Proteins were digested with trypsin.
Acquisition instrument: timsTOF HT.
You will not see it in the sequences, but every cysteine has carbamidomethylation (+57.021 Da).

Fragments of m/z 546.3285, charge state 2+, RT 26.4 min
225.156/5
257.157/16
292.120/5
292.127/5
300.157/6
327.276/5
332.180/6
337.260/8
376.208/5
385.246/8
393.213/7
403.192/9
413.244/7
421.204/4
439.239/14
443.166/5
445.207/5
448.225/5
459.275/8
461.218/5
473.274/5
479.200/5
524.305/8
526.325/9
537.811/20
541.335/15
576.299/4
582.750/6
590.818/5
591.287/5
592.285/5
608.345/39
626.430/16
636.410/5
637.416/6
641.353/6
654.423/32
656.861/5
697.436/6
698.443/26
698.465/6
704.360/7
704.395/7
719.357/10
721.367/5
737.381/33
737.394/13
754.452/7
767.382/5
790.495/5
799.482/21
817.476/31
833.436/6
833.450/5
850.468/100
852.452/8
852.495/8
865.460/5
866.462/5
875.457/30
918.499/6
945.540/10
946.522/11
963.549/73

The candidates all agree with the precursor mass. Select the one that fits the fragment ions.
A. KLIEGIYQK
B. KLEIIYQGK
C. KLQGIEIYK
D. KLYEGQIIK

Answer: A

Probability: 0.99
Interpreted peaks: b2-NH3 at 225.156 | internal-YQ at 292.127 | internal-IEG at 300.157 | a3 at 327.276 | b3-H2O at 337.260 | y3-NH3 at 421.204 | b8^2+ at 473.274 | b5-NH3 at 524.305 | precursor-NH3^2+ at 537.811 | b5 at 541.335 | y5 at 608.345 | b6-H2O at 636.410 | b6 at 654.423 | y6 at 737.381 | b7-H2O at 799.482 | b7 at 817.476 | y7-NH3 at 833.436 | y7 at 850.468 | b8 at 945.540 | y8-NH3 at 946.522 | y8 at 963.549